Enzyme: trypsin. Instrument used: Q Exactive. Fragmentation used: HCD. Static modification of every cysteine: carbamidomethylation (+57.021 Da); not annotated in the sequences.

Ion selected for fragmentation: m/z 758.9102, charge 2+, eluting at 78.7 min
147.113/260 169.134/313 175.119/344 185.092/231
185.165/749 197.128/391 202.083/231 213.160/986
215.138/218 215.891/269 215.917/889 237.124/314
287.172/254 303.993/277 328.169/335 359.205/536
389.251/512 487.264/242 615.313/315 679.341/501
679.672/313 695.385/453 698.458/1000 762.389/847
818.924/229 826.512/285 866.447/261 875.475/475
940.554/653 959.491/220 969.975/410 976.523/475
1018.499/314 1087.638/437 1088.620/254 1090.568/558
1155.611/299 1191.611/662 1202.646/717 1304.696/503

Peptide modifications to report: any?
No modification to report.

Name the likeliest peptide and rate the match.
SGGIDFNQPLVITR (very high, 99%)

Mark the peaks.
175.119,y1
202.083,b3
389.251,y3
698.458,y6
826.512,y7
940.554,y8
1087.638,y9
1202.646,y10

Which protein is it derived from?
PDZ and LIM domain protein 3 (PDLIM3, Q3SYZ8), residues 18 to 31.